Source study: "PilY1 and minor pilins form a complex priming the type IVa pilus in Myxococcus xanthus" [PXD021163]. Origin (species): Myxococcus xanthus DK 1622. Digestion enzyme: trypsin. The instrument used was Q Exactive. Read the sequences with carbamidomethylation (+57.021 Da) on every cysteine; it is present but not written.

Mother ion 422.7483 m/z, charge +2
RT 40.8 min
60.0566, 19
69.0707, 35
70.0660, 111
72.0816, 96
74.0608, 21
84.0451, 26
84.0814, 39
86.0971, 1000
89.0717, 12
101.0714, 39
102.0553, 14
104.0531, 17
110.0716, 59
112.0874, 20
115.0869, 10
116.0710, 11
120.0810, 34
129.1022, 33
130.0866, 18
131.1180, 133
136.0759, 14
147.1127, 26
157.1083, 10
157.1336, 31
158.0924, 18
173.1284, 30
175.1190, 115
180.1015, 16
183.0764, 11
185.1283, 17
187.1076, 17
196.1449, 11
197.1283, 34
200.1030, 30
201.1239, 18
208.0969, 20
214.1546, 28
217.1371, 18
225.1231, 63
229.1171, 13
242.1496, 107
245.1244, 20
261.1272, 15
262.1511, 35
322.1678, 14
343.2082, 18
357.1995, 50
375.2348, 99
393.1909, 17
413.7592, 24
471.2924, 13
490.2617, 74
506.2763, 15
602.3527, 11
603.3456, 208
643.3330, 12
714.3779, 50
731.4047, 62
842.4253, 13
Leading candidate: IQIDLSR
How sure: 0.70
Competing matches: LQLDLSR 0.30
Leucine and isoleucine cannot be told apart here.
Annotation (best match): 86.10 [L/I immonium], 603.35 [y5], 175.12 [y1], 242.15 [b2], 375.23 [y3], 490.26 [y4], 225.12 [b2-NH3], 731.40 [y6], 714.38 [y6-NH3], 357.20 [y6-H2O 2+], 101.07 [Q immonium], 262.15 [y2], 173.13 [int LS-CO], 214.15 [a2], 84.05 [Q-NH3 immonium], 245.12 [y2-NH3], 112.09 [R-NH3 immonium], 201.12 [int LS], 158.09 [y1-NH3], 229.12 [int ID], 157.11 [y1-H2O]
Probable second peptide in the scan: IAQLAQHLMSR, 3+, precursor 423.24. Ions: 185.13 [b2], 393.19 [y3], 506.28 [y4], 643.33 [y5], 842.43 [y7]